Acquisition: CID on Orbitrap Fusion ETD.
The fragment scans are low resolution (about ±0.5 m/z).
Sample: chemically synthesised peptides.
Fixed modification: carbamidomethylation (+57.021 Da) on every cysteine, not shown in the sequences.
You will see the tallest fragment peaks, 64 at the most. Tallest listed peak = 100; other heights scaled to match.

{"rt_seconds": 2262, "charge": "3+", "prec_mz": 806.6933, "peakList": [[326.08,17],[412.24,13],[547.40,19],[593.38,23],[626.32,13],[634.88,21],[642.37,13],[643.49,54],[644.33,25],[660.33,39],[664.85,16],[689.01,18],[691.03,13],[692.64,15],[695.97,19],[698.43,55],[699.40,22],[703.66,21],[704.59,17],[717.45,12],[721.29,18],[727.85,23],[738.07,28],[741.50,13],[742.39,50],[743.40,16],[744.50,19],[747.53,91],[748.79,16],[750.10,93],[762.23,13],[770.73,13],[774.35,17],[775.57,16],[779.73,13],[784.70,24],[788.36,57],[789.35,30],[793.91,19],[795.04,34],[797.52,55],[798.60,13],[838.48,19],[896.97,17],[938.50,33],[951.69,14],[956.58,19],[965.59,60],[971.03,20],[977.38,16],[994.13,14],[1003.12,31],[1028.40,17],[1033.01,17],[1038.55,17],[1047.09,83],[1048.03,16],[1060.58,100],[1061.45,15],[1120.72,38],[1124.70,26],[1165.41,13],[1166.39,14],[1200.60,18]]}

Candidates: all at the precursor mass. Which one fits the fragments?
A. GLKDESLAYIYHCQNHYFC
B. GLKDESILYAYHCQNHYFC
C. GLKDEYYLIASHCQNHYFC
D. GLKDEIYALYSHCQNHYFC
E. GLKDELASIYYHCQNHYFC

GLKDESLAYIYHCQNHYFC, listed as A.

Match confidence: 0.99
Interpreted peaks:
ion	m/z
y2	326.08
y4	626.32
y9++	664.85
b12++	695.97
b17+++	698.43
y10++	721.29
b18+++	747.53
y17+++	750.10
y12++	838.48
b15++	896.97
y14++	938.50
b16-H2O++	956.58
b16++	965.59
b9	977.38
y15++	1003.12
y7	1028.40
b17++	1047.09
y16++	1060.58
b18++	1120.72
y17++	1124.70
y8	1165.41